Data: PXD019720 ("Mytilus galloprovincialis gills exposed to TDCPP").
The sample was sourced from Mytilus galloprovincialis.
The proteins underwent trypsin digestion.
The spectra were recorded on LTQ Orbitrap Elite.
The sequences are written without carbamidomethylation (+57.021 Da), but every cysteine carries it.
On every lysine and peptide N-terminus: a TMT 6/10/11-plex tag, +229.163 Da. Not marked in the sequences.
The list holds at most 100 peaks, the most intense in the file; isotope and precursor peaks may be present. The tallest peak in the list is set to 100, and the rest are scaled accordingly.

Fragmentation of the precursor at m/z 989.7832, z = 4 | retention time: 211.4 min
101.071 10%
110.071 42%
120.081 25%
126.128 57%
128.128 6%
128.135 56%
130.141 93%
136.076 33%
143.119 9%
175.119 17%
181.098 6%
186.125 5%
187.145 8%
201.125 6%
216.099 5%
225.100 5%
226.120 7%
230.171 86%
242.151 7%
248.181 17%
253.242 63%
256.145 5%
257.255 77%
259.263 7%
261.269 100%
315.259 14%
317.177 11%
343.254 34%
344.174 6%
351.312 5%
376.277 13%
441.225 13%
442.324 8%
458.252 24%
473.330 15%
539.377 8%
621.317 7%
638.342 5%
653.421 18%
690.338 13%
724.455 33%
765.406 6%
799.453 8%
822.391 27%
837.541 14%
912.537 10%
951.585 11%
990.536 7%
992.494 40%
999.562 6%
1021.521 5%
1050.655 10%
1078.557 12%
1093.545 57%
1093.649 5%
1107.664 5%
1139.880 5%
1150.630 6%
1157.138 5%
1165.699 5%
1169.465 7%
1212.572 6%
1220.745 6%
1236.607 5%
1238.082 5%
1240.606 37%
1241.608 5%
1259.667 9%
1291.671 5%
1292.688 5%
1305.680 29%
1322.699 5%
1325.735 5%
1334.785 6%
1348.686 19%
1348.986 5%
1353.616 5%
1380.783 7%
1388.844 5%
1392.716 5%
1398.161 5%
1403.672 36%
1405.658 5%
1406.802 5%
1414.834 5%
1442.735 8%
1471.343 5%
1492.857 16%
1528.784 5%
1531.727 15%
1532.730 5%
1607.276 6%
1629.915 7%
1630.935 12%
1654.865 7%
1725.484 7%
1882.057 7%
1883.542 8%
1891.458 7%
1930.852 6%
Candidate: IPVNAINVNSQLHPINTVTGLQYFTGLNSYPWR
ID confidence: 0.99
Calculated monoisotopic mass: 3955.0947 Da
Precursor error: +2.3 ppm
Explained intensity: 57%
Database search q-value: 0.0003
Protein match: Protein TBATA (MGAL_10B048686, A0A8B6BVV3)
Taxon: Mytilus galloprovincialis
Annotation:
101.071  Q immonium
110.071  H immonium
120.081  F immonium
126.128  tag reporter
128.128  tag reporter
128.135  tag reporter
130.141  tag reporter
136.076  Y immonium
175.119  y(1)
201.125  TV internal
216.099  SQ internal
230.171  intact tag
242.151  QL internal
315.259  a(1)
343.254  b(1)
344.174  y(2)-17
441.225  y(3)-17
458.252  y(3)
539.377  b(3)
621.317  y(4)
653.421  b(4)
690.338  y(5)-18
724.455  b(5)
822.391  y(6)
837.541  b(6)
951.585  b(7)
992.494  y(8)
1050.655  b(8)
1093.545  y(9)
1240.606  y(10)
1241.608  y(10) M+1
1403.672  y(11)
1492.857  b(12)
1531.727  y(12)
1532.730  y(12) M+1
1629.915  b(13)